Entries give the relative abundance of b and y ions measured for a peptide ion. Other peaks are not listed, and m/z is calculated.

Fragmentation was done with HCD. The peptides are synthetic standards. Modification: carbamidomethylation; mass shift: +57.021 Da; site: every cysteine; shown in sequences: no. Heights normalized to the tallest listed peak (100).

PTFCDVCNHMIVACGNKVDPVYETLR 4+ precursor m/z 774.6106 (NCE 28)
175.119 [7] y1
199.108 [41] b2
346.176 [5] b3
389.251 [5] y3
439.243 [19] y7(2+)
496.756 [2] y8(2+)
506.207 [4] b4
518.293 [6] y4
566.221 [34] b9(2+)
610.338 [8] y10(2+)
621.234 [9] b5
631.741 [22] b10(2+)
681.357 [17] y5
688.283 [20] b11(2+)
695.870 [5] y12(2+)
701.356 [5] y18(3+)
701.979 [13] b18(3+)
737.817 [11] b12(2+)
740.322 [34] b19(3+)
773.336 [12] b13(2+)
775.885 [49] y13(2+)
780.425 [5] y6
792.713 [4] y20(3+)
811.404 [17] y14(2+)
825.736 [8] y21(3+)
860.938 [22] y15(2+)
864.079 [7] y22(3+)
877.478 [100] y7
966.445 [30] y24(3+)
983.000 [14] y17(2+)
992.505 [51] y8
1000.127 [16] y25(3+)
1051.530 [4] y18(2+)
1091.573 [21] y9
1109.979 [3] b19(2+)
1188.567 [5] y20(2+)

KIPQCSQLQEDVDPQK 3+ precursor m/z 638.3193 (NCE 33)
147.113 [14] y1
242.186 [26] b2
275.171 [6] y2
314.168 [3] b5(2+)
357.684 [4] b6(2+)
372.224 [100] y3
421.713 [6] b7(2+)
467.298 [4] b4
478.255 [7] b8(2+)
487.251 [18] y4
542.284 [2] b9(2+)
586.320 [9] y5
606.806 [2] b10(2+)
627.328 [7] b5
701.346 [27] y6
830.389 [43] y7
836.386 [31] y14(2+)
842.419 [36] b7
892.928 [2] y15(2+)
958.448 [18] y8
1071.532 [9] y9
1083.562 [2] b9
1446.653 [2] y12

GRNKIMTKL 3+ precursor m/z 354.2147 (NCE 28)
132.102 [16] y1
214.130 [11] b2
228.638 [2] b4(2+)
246.646 [1] y4(2+)
260.197 [32] y2
285.180 [33] b5(2+)
303.188 [2] y5(2+)
328.173 [14] b3
350.700 [5] b6(2+)
361.245 [23] y3
401.224 [5] b7(2+)
424.257 [1] y7(2+)
456.268 [100] b4
465.271 [16] b8(2+)
492.285 [43] y4
569.352 [11] b5
605.369 [4] y5
700.392 [11] b6
801.440 [6] b7